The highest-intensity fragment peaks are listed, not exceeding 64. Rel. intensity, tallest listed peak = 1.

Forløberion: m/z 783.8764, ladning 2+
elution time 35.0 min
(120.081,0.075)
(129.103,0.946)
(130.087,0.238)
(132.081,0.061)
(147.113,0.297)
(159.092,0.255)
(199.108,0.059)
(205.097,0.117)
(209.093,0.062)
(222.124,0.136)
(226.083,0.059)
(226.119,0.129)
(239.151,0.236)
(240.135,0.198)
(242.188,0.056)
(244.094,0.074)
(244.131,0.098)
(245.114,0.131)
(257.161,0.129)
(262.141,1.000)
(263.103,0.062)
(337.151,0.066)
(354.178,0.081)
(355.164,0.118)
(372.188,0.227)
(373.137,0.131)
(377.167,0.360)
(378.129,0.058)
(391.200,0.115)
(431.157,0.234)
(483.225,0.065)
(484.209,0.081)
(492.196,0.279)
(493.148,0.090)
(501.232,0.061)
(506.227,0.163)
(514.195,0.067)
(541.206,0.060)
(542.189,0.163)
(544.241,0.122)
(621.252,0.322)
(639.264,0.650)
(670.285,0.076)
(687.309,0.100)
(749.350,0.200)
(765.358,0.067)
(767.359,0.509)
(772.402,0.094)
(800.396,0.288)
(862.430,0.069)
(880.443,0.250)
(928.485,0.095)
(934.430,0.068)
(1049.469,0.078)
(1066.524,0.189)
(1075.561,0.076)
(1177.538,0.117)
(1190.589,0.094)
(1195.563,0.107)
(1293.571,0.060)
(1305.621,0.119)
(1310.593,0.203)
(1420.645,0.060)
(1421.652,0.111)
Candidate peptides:
1. KQDEWIKFDDDK: 99%
Chemical formula: C70H103N17O24
Bond coverage: 10 of 11
Source protein: Ubiquitin carboxyl-terminal hydrolase 14 (USP14, P54578)
Taxon: Homo sapiens
Stretches of unproven order: K1-Q2
Peak labels: y1 147.113 | y2 262.141 | y3 377.167 | y4 492.196 | y5 639.264 | y6 767.359 | y7 880.443 | y8 1066.524 | y9 1195.563 | y10 1310.593 | b2 257.161 | b3 372.188 | b4 501.232 | b5 687.309 | b6 800.396 | b7 928.485 | b8 1075.561 | b9 1190.589 | b10 1305.621 | b11 1420.645 | y1-H2O 129.103 | y1-NH3 130.087 | y2-H2O 244.131 | y2-NH3 245.114 | y5-H2O 621.252 | y6-H2O 749.350 | y7-H2O 862.430 | y10-NH3 1293.571 | b2-H2O 239.151 | b2-NH3 240.135 | b3-H2O 354.178 | b3-NH3 355.164 | b4-H2O 483.225 | b4-NH3 484.209 | b5-NH3 670.285 | a6 772.402 | int(IK) 242.188 | int(QD) 244.094 | int(FD) 263.103 | int(QDE) 373.137 | int(FDD) 378.129 | int(KFD) 391.200 | int(DEW) 431.157 | int(KFDD) 506.227 | int(DEWI) 544.241 | imm F 120.081 | imm W 159.092

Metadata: Species: Homo sapiens. Enzymatic digestion was performed using trypsin. For these spectra the fragmentation method was HCD.